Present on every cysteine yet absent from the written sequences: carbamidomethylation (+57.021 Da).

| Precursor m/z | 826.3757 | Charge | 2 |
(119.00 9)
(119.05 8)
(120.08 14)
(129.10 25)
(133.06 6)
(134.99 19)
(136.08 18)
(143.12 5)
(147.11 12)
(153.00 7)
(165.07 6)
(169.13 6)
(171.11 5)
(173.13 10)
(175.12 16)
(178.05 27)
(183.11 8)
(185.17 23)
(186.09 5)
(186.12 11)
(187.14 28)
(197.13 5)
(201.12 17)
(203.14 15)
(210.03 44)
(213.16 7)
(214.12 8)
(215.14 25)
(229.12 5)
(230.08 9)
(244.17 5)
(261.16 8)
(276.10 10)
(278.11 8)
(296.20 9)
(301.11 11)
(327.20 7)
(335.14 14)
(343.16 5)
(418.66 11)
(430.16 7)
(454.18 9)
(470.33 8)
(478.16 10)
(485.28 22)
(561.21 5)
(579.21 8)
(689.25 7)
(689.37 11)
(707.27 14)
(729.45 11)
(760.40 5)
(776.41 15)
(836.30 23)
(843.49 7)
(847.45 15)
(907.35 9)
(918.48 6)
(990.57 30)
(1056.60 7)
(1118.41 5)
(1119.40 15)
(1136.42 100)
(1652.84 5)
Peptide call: M[+15.9949]QSDTQEANDIVTLA 99%
Mods: oxidation on M1; Chemical formula: C66H110N18O29S; Explained intensity: 30%; Backbone bonds with an ion: 8 of 14; Measured neutral mass: 1650.737 Da
Fragment ions: 203.14 (y2), 276.10 (b2), 478.16 (b4), 579.21 (b5), 707.27 (b6), 836.30 (b7), 907.35 (b8), 1136.42 (b10), 689.25 (b6-H2O), 1118.41 (b10-H2O), 1119.40 (b10-NH3), 335.14 (a3), 301.11 (AND internal), 343.16 (NDI internal), 430.16 (EAND internal)

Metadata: Species in the dataset: Chlamydomonas reinhardtii and Saccharomyces cerevisiae. Recorded for this sample: material: cell lysate; medium: full medium with 2% glucose; extract: GFP-Trap co-immunoprecipitation, on-bead tryptic digest. Digestion protease: trypsin. MS/MS acquired on Q Exactive HF. Processing: isotope clusters collapsed and converted to charge 1; other peaks left as measured.